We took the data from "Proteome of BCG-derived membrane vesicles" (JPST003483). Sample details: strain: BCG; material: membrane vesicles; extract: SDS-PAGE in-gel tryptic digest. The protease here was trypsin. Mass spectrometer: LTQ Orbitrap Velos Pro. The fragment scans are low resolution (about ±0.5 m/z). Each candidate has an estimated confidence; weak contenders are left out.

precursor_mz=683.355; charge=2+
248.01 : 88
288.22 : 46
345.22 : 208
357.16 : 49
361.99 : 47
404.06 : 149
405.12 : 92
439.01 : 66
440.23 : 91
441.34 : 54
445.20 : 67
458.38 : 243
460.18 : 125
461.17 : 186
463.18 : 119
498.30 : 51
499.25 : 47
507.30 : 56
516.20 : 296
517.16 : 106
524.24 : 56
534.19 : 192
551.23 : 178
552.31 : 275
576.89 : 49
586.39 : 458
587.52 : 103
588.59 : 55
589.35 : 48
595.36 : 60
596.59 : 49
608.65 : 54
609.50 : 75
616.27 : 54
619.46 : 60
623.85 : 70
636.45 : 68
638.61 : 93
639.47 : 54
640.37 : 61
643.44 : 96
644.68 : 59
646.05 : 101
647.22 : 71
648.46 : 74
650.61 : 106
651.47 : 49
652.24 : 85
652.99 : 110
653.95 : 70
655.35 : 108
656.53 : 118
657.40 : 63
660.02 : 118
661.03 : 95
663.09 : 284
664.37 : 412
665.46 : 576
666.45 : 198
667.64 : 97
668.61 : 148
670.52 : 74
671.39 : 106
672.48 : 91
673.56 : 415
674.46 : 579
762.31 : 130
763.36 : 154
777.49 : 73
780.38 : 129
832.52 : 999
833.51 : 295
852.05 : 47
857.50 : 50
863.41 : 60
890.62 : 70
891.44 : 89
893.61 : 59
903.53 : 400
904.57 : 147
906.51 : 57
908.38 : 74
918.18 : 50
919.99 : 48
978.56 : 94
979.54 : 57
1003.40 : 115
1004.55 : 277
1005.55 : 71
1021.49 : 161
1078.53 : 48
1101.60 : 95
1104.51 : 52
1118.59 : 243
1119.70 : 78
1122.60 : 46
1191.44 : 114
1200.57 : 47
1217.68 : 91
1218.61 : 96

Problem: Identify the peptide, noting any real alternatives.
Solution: SC[+57.0215]NTAFVQLGIR 99%

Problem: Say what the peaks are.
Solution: 288.22 = y2, 345.22 = y3, 458.38 = y4, 586.39 = y5, 832.52 = y7, 903.53 = y8, 1004.55 = y9, 1118.59 = y10, 248.01 = b2, 361.99 = b3, 463.18 = b4, 534.19 = b5, 780.38 = b7, 908.38 = b8, 1021.49 = b9, 1078.53 = b10, 1191.44 = b11, 440.23 = y4-H2O, 1101.60 = y10-NH3, 445.20 = b4-H2O, 516.20 = b5-H2O, 762.31 = b7-H2O, 763.36 = b7-NH3, 891.44 = b8-NH3, 1003.40 = b9-H2O, 674.46 = precursor-H2O^2, 587.52 = y5 13C, 833.51 = y7 13C, 904.57 = y8 13C, 1005.55 = y9 13C, 1119.70 = y10 13C

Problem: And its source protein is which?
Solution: Peptidoglycan D,D-transpeptidase PbpA (pbpA, P9WKD1), residues 281 to 292.

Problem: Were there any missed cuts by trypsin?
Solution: Missed cleavages: none.

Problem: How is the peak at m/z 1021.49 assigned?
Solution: The ion b9 accounts for m/z 1021.49: the first 9 residues (SCNTAFVQL), charge 1+.